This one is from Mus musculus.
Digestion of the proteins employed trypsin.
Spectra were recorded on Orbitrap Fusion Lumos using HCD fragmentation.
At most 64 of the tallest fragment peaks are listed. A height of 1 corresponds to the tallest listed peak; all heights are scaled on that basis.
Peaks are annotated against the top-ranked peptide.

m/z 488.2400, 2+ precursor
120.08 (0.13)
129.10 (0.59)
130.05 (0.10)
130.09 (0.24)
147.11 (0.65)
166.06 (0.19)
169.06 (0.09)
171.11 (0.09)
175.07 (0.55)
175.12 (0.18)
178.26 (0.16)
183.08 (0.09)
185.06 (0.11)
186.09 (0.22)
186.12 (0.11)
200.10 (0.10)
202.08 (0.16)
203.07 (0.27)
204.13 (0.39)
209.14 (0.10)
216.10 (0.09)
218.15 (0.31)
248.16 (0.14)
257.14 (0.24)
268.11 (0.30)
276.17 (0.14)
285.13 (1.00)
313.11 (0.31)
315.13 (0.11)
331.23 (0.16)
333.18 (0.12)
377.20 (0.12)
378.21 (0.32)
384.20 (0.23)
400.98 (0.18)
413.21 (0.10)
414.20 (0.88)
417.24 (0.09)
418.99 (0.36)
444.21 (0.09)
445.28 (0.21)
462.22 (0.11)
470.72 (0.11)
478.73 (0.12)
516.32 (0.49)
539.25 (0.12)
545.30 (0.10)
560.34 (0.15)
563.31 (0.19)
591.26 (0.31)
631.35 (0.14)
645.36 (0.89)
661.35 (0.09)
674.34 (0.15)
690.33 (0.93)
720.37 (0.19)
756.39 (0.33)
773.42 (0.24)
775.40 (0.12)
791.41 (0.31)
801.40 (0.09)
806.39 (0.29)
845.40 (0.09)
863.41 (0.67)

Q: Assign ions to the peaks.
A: y1-H2O 129.10, y1-NH3 130.09, y1 147.11, a2 175.07, b2-H2O 185.06, b2 203.07, y2 218.15, b3-H2O 313.11, internal EAN 315.13, y3 331.23, y7-H2O^2+ 378.21, y4 445.28, y5 516.32, y6 645.36, y7-NH3 756.39, y7 773.42

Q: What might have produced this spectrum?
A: DSQEANLAK
Confidence in the match: 99%
Another precursor seems to contribute: FHVEEEGK/2 at m/z 487.73, with y2 204.13, b2 285.13, y3 333.18, b3 384.20, y4 462.22, y5 591.26, y6 690.33